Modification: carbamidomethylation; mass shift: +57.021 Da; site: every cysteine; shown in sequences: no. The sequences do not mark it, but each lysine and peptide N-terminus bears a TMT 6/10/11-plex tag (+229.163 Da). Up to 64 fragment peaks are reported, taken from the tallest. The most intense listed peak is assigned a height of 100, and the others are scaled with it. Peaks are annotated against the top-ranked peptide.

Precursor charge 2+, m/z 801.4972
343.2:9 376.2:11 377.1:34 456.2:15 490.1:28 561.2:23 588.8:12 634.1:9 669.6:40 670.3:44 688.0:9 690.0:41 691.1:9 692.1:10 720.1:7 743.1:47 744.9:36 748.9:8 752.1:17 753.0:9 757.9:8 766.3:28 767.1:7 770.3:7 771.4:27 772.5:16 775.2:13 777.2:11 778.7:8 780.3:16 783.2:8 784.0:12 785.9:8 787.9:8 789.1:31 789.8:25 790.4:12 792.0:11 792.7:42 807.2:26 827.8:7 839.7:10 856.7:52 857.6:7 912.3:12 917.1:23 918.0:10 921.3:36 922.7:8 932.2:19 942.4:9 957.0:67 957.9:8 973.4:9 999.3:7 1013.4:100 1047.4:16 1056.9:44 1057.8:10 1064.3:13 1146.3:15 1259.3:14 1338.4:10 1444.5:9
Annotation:
* 343.2 = b(1)
* 376.2 = y(1)
* 456.2 = b(2)
* 670.3 = b(4)
* 690.0 = y(4)
* 691.1 = y(4) isotope
* 792.7 = prec-H2O++
* 912.3 = b(6)
* 932.2 = y(6)
* 999.3 = b(7)
* 1047.4 = y(7)
* 1146.3 = y(8)
* 1259.3 = y(9)
What it could be: {"IIVDELSNLK": "98%"}
Modifications: only the fixed ones
Calculated monoisotopic mass: 1600.9806 Da
Error: -0.4 ppm
Bonds covered: 7 of 9
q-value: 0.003
Precursor neutral mass: 1600.980 Da
Order not shown by the fragments: E5-L6, N8-L9

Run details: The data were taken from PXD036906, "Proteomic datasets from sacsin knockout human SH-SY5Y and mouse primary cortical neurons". The origin of the sample is Mus musculus. The protein sample was treated with trypsin for digestion. Fragmentation = CID. Fragment masses are of low resolution, good to about 0.5 m/z.